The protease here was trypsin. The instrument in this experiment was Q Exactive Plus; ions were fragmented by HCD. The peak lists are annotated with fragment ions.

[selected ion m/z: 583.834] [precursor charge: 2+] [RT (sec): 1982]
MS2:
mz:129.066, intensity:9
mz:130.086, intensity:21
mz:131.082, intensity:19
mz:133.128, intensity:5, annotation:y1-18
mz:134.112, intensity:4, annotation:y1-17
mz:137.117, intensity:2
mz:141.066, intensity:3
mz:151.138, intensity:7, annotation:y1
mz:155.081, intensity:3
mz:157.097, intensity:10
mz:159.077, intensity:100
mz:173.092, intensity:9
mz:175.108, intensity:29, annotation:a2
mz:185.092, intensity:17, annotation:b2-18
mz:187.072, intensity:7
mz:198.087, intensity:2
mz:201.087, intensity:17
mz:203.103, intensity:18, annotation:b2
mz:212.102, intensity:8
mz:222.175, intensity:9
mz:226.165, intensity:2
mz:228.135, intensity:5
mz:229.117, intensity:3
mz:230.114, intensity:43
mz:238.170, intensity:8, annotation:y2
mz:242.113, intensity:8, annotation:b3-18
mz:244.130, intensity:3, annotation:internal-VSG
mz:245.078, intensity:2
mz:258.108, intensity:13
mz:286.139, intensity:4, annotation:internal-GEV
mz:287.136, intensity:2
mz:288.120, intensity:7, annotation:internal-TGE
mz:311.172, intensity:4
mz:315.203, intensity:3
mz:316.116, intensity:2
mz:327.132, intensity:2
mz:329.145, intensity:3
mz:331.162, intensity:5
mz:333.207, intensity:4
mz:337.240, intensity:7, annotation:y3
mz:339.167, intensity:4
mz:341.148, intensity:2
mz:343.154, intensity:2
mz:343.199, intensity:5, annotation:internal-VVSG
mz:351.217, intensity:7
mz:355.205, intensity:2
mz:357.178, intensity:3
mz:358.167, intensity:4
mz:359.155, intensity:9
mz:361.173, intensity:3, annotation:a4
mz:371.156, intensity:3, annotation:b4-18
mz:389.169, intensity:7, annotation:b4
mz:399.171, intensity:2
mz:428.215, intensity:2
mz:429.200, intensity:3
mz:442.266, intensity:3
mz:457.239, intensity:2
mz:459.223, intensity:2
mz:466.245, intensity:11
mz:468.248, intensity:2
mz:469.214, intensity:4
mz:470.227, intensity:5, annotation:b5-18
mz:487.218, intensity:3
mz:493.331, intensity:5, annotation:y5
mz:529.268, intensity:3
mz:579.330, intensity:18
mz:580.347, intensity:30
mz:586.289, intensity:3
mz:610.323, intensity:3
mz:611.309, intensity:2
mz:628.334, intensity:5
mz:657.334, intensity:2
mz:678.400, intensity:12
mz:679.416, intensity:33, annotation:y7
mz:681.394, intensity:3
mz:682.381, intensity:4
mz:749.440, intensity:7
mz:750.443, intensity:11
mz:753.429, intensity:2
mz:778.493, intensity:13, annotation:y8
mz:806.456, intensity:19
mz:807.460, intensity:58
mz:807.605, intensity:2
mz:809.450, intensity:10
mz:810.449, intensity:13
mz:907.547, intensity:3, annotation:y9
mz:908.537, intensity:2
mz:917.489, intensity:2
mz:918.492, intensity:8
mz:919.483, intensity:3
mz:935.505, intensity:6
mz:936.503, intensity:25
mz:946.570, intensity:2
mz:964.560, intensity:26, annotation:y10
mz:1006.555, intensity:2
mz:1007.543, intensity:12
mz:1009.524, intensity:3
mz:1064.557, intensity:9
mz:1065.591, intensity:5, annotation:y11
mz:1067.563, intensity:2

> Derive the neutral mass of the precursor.
From (m/z − 1.00728) × 2 we get 1165.653 Da.

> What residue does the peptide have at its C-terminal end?
K, lysine.

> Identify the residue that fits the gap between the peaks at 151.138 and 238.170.
The peaks are 87.032 apart, matching serine (S) with residue mass 87.032.

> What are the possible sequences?
  TTGEVVSGVVSK[Label:2H(4)]	confident